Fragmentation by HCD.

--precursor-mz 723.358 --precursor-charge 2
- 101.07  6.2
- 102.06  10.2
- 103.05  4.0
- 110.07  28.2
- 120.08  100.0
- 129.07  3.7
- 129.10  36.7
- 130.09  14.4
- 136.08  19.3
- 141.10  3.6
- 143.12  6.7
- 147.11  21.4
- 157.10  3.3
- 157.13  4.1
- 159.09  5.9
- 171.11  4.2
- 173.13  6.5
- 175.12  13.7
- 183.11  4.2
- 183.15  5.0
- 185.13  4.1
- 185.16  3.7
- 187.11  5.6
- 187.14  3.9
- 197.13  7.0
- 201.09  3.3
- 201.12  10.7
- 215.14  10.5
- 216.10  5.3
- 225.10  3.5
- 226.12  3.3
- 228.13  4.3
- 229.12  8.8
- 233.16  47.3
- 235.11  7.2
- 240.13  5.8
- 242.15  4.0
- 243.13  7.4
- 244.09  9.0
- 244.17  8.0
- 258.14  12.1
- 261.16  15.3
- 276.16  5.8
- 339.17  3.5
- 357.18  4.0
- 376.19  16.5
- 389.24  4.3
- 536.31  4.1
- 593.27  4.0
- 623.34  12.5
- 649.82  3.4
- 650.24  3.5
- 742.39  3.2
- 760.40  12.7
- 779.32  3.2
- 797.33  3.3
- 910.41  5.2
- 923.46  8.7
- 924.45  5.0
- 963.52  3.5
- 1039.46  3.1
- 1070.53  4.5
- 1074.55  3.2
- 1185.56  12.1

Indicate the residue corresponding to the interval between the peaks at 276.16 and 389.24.
The separation is 113.08, consistent with leucine or isoleucine (L/I) at residue mass 113.08.

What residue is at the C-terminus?
K, lysine.

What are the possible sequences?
{"FLDFYHSFLEK": "high"}

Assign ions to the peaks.
147.11 -> y1 +K; 276.16 -> y2 +E; 389.24 -> y3 +L; 536.31 -> y4 +F; 623.34 -> y5 +S; 760.40 -> y6 +H; 923.46 -> y7 +Y; 1070.53 -> y8 +F; 1185.56 -> y9 +D; 649.82 -> y10(2+) +L; 261.16 -> b2 +FL; 376.19 -> b3 +D; 910.41 -> b7; 129.10 -> y1-H2O; 130.09 -> y1-NH3; 258.14 -> y2-H2O; 742.39 -> y6-H2O; 1039.46 -> b8-H2O; 233.16 -> a2; 201.12 -> internal LD-CO; 215.14 -> internal LE-CO; 225.10 -> internal HS; 229.12 -> internal LD; 235.11 -> internal SF; 243.13 -> internal LE; 102.06 -> imm E; 110.07 -> imm H; 120.08 -> imm F; 136.08 -> imm Y